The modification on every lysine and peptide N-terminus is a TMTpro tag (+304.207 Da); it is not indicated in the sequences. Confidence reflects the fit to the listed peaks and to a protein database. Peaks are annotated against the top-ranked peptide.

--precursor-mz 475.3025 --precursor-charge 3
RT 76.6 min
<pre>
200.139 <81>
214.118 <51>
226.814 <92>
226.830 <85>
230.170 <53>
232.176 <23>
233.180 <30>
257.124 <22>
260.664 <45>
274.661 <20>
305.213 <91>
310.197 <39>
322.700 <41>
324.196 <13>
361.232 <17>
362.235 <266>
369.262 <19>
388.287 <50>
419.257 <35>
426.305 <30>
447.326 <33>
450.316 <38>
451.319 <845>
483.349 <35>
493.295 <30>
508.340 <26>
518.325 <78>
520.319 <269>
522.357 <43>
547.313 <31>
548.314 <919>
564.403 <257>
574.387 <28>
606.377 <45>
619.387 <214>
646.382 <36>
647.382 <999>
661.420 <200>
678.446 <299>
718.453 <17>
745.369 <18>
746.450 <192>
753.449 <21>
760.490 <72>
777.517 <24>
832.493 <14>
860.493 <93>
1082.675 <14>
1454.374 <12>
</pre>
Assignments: {"y1": 451.319, "y2": 564.403, "y3": 678.446, "y4": 777.517, "b1": 362.235, "b2": 548.314, "b3": 647.382, "b4": 746.450, "b5": 860.493, "y3-NH3": 661.420, "y4-NH3": 760.490, "a2": 520.319, "a3": 619.387, "a4": 718.453, "a5": 832.493, "int(VN)": 214.118, "whole tag": 305.213}
Peptide call: GWVVNLK
Posterior probability: 99%
Other candidates: -
Chemical formula: C55[13C]14H112N12[15N]4O15
Theoretical neutral mass: 1422.8844 Da
Precursor mass error: +0.9 ppm
Share of listed intensity explained: 80%
Bond coverage: 6 of 6
Protein's organism: Bdellovibrio bacteriovorus
Observed mass: 1422.886 Da
Residues the ladder does not order: none

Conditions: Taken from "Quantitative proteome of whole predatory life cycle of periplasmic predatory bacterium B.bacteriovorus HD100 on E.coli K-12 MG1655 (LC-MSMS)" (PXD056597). Source organism: Bdellovibrio bacteriovorus HD100. Conditions of this sample: strain: HD100 and K-12 MG1655; material: cell pellet; genotype: wild type; medium: Ca/HEPES buffer. The peptides come from proteins digested with trypsin. The data come from Orbitrap Fusion Lumos.